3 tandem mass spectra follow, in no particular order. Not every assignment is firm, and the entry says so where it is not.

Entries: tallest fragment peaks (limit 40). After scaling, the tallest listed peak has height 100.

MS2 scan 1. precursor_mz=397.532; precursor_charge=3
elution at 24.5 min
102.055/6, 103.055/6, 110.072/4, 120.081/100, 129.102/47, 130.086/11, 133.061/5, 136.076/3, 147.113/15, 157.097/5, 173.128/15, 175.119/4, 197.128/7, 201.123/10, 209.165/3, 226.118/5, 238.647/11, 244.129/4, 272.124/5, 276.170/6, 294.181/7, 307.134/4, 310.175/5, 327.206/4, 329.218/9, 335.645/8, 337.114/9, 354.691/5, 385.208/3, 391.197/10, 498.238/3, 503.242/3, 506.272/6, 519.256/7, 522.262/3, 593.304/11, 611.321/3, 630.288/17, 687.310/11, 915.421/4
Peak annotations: 147.11 y1, 630.29 y5, 687.31 y6, 391.20 b3, 129.10 y1-H2O, 130.09 y1-NH3, 244.13 y2-H2O, 307.13 y5-NH3^2+, 335.65 y6-NH3^2+, 110.07 imm(H), 136.08 imm(Y)
Assignment: NLYLGH[Carbamidomethyl]SSDK
ID confidence: long shot

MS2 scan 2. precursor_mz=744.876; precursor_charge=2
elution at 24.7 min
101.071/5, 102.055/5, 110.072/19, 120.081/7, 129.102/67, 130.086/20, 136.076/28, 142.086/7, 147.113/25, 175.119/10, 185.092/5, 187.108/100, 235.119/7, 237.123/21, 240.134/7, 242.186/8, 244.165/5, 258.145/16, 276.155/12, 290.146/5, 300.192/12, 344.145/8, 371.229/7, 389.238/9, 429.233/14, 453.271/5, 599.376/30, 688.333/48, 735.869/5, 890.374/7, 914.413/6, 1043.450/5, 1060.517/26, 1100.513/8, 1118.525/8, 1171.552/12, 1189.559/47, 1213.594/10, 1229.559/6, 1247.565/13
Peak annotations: 147.11 y1, 276.16 y2, 389.24 y3, 1100.51 b9, 1213.59 b10, 129.10 y1-H2O, 130.09 y1-NH3, 258.15 y2-H2O, 371.23 y3-H2O, 240.13 b2-NH3, 735.87 precursor-H2O^2+, 101.07 imm(Q), 102.06 imm(E)
Assignment: KQDQ[Deamidated]EKDNLIEK
ID confidence: long shot
Close rivals: IEGLQEC[Carbamidomethyl]RNLEK (long shot); KQ[Deamidated]DQEKDNLIEK (long shot); KQDQEKDN[Deamidated]LIEK (long shot)

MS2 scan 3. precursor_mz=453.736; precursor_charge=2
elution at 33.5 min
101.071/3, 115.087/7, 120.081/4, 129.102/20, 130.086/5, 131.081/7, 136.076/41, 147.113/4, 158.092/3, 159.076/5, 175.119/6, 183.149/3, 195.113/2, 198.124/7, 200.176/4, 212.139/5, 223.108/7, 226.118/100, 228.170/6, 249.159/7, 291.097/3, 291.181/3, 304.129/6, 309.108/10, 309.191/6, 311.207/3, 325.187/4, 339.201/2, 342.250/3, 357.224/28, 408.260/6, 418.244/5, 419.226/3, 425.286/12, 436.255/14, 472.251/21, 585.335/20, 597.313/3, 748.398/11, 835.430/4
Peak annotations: 147.11 y1, 748.40 y6, 835.43 y7, 159.08 b2, 472.25 b4, 129.10 y1-H2O, 130.09 y1-NH3, 131.08 a2, 101.07 imm(Q)
Assignment: ASK[Carbamidomethyl]QSNSK
ID confidence: toss-up

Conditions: Proteolysis: trypsin. Instrument used: Q Exactive HF-X.